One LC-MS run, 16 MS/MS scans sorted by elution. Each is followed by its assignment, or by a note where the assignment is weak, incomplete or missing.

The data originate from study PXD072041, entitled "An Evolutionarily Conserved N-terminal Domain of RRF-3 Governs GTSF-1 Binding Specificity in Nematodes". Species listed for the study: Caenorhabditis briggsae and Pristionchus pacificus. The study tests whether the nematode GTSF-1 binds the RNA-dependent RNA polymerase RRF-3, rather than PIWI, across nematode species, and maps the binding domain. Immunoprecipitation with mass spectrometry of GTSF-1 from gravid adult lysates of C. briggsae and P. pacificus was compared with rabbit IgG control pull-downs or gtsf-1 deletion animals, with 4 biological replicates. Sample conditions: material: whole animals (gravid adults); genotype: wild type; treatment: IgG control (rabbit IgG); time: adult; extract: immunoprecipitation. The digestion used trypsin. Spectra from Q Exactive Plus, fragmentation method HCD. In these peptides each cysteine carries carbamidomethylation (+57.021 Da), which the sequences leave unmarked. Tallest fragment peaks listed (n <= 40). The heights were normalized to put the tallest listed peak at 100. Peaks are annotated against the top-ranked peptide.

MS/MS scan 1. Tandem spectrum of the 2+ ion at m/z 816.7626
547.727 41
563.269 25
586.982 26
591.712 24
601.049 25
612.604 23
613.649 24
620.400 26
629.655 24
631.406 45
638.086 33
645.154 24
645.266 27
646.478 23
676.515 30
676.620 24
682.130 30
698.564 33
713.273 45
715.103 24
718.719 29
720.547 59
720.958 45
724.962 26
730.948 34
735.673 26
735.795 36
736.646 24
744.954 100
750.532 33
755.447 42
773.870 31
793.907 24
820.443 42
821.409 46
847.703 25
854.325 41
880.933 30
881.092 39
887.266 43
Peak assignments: -
Match: no reliable match

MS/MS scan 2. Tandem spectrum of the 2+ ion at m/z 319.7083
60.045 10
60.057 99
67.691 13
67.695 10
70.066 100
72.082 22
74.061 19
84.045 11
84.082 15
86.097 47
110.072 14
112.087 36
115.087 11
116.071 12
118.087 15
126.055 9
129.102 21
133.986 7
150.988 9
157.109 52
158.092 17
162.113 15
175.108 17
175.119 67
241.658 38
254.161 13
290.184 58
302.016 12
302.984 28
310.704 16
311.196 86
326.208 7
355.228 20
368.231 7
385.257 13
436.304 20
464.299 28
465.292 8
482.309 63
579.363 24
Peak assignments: -
Match: no reliable match

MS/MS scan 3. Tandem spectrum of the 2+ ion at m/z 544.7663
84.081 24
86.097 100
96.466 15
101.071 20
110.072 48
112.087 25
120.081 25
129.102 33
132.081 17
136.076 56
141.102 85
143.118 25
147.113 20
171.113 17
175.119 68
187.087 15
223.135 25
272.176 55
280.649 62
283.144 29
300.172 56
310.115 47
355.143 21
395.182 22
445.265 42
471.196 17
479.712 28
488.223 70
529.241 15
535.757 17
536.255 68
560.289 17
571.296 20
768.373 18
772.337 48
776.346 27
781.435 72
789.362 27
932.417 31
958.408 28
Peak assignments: 86.097 is imm. L/I, 112.087 is imm. R-NH3, 175.119 is y(1), 272.176 is a(2), 280.649 is y(4) 2+, 300.172 is b(2), 395.182 is y(6) 2+, 445.265 is y(3), 479.712 is y(7)-NH3 2+, 488.223 is y(7) 2+, 529.241 is b(4), 535.757 is parent-H2O 2+, 536.255 is parent-NH3 2+, 560.289 is y(4), 772.337 is y(6)-NH3, 789.362 is y(6), 958.408 is y(7)-NH3
Match: IWNDDNRR (0.75)

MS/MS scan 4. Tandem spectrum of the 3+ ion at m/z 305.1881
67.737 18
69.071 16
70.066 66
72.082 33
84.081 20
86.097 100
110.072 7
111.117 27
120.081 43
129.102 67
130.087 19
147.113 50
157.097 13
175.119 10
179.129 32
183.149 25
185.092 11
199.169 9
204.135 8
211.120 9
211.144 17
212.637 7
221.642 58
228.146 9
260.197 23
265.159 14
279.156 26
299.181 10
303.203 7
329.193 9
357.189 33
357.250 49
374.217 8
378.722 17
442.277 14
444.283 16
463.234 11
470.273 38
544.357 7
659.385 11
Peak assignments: 70.066 is imm. P, 84.081 is imm. K-NH3, 86.097 is imm. L/I, 129.102 is y(1)-H2O, 130.087 is y(1)-NH3, 147.113 is y(1), 157.097 is internal-SP-CO, 179.129 is y(3) 2+, 183.149 is internal-PL-CO, 185.092 is internal-SP, 211.120 is b(2)-NH3, 211.144 is internal-PL, 228.146 is b(2), 260.197 is y(2), 279.156 is b(5) 2+, 299.181 is parent-H2O 3+, 329.193 is a(3), 357.189 is b(3), 357.250 is y(3), 442.277 is a(4), 444.283 is y(4), 470.273 is b(4)
Match: AREISPLK (0.95)
Formula: C40H72N12O12; Theoretical neutral mass: 912.5393 Da; Explained intensity: 68%; Residues whose order the peaks leave open: A1-R2

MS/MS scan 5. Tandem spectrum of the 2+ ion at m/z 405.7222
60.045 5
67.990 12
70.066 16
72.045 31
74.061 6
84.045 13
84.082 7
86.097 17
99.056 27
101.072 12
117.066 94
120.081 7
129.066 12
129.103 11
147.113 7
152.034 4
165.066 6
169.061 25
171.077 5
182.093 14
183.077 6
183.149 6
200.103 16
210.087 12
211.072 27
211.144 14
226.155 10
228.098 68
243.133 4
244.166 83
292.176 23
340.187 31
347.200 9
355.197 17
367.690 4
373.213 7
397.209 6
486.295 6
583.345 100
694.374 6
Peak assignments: -
Match: no confident match

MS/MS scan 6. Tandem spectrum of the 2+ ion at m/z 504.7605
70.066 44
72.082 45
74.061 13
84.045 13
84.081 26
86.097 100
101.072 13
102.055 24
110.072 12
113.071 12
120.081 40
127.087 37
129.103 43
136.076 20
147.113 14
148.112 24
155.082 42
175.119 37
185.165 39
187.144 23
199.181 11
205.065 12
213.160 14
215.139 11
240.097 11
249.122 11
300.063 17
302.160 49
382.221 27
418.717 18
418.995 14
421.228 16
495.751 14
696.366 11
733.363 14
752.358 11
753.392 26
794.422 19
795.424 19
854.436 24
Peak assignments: 70.066 is imm. P, 74.061 is imm. T, 120.081 is imm. F, 127.087 is a(2), 155.082 is b(2), 175.119 is y(1), 418.717 is y(8)-H2O 2+, 495.751 is parent-H2O 2+, 696.366 is y(6), 753.392 is y(7), 854.436 is y(8)
Match: GPTGTTATFR (0.70)

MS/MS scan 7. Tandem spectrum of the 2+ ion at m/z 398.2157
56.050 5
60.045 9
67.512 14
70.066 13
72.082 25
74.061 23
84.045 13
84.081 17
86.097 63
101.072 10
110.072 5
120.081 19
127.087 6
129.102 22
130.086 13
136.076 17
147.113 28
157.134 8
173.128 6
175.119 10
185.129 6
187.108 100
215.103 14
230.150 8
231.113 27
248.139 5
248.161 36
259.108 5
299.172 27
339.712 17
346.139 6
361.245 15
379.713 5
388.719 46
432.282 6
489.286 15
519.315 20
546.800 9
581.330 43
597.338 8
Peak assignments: 72.082 is imm. V, 74.061 is imm. T, 84.081 is imm. K-NH3, 86.097 is imm. L/I, 129.102 is y(1)-H2O, 130.086 is y(1)-NH3, 136.076 is imm. Y, 147.113 is y(1), 187.108 is a(2), 215.103 is b(2), 230.150 is y(2)-H2O, 248.161 is y(2), 361.245 is y(3), 581.330 is y(5)
Match: DVGYITK (0.75)

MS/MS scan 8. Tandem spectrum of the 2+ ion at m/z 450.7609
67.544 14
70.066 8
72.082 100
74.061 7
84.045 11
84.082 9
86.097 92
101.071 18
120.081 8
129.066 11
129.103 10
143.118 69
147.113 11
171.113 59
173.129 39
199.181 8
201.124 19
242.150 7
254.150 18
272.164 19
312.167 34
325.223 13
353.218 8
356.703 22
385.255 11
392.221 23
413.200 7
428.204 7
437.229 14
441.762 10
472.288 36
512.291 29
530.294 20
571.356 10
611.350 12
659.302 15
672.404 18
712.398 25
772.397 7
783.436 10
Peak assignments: -
Match: no reliable match

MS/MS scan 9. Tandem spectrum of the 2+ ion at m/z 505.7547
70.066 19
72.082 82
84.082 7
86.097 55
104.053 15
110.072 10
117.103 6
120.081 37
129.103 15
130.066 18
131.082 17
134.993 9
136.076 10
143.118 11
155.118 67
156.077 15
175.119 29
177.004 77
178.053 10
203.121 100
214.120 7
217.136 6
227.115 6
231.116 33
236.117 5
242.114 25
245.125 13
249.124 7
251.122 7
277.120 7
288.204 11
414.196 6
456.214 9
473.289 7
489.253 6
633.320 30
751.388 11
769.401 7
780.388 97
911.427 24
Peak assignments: 72.082 is imm. V, 86.097 is imm. L/I, 104.053 is imm. M, 120.081 is imm. F, 175.119 is y(1), 203.121 is a(2), 231.116 is b(2), 249.124 is internal-FE-CO, 277.120 is internal-FE, 288.204 is y(2), 456.214 is y(7) 2+, 633.320 is y(5), 780.388 is y(6), 911.427 is y(7)
Match: VMFESELR (0.70)

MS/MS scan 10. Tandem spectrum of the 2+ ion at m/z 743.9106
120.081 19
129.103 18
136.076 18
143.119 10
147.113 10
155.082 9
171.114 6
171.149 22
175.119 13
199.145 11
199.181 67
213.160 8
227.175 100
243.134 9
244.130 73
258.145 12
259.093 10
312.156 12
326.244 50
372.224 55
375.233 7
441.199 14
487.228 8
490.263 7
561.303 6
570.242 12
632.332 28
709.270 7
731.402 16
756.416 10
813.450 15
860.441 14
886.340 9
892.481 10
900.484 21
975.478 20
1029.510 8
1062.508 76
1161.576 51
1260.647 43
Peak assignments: -
Match: no confident match

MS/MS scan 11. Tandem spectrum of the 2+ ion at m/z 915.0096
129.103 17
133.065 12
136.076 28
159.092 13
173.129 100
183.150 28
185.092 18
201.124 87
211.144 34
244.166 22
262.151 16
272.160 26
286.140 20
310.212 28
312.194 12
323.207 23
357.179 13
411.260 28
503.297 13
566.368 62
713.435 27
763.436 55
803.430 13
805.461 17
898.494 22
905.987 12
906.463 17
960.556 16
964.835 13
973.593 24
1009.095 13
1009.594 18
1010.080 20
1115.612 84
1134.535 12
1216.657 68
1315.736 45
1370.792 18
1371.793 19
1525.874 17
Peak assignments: 129.103 is y(1)-H2O, 159.092 is imm. W, 185.092 is b(2)-H2O, 201.124 is y(2)-NH3, 286.140 is b(3)-H2O, 310.212 is internal-PIV, 312.194 is internal-TPI, 411.260 is internal-TPIV, 503.297 is y(4), 763.436 is y(14) 2+, 1115.612 is y(10), 1216.657 is y(11), 1315.736 is y(12), 1525.874 is y(14)
Match: TTTPIVTPTEATIWVAK (0.90)
Formula: C84H137N19O26; Theoretical neutral mass: 1827.9982 Da; Explained intensity: 45%; Residues whose order the peaks leave open: P4-I5, P8-I13, W14-K17

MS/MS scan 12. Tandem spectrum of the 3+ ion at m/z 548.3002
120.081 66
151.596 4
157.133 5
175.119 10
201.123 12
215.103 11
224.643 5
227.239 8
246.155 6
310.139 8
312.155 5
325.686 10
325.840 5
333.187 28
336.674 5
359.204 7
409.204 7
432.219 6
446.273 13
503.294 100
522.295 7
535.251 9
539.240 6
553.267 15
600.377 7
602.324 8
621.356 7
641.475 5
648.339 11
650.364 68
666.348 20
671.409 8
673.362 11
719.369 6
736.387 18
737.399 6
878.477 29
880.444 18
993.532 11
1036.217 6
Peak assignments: 120.081 is imm. F, 175.119 is y(1), 201.123 is internal-IS, 215.103 is internal-DV, 246.155 is y(2), 310.139 is internal-PPD, 312.155 is internal-PDV, 325.686 is y(6) 2+, 333.187 is y(3), 446.273 is y(4), 503.294 is y(5), 522.295 is internal-PPDVL, 535.251 is b(6)-H2O, 553.267 is b(6), 648.339 is b(7)-H2O, 650.364 is y(6), 666.348 is b(7), 878.477 is y(8), 880.444 is b(9), 993.532 is b(10)
Match: SGPPDVLVDLFGISAR (0.99)
Formula: C74H119N19O23; Theoretical neutral mass: 1641.8726 Da; Explained intensity: 77%; Residues whose order the peaks leave open: S1-V6

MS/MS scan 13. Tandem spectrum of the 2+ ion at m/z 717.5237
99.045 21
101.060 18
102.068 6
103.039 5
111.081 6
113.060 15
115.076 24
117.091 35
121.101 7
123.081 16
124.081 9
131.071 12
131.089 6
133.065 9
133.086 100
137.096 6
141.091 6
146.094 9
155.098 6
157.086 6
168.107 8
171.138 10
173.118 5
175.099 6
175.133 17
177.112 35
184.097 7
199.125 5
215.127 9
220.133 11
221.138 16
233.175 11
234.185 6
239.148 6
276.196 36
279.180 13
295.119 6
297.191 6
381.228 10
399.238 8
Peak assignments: -
Match: unidentified

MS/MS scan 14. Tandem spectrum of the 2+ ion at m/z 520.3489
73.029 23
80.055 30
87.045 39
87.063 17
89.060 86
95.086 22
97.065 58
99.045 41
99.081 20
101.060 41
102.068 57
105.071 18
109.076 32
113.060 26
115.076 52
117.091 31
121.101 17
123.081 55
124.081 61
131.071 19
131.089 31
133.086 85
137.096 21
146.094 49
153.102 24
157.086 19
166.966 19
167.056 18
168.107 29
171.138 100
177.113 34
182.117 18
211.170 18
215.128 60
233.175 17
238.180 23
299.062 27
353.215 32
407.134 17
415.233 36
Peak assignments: -
Match: none found

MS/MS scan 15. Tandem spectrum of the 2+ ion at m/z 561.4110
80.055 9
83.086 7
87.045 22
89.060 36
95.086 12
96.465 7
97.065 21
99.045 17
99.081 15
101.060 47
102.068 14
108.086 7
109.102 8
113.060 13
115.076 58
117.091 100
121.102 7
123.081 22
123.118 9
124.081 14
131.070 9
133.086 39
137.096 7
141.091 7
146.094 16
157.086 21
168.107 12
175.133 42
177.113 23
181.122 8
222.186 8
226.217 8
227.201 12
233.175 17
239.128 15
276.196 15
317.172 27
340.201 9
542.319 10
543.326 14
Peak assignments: -
Match: none found

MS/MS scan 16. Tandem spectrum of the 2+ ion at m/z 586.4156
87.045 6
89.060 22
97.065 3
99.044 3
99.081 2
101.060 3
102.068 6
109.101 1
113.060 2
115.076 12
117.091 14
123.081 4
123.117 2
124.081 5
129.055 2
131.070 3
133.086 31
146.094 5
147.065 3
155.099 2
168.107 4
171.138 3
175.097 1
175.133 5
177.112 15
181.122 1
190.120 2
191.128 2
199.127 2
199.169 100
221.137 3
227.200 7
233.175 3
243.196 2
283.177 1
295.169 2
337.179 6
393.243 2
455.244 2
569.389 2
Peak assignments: -
Match: unassigned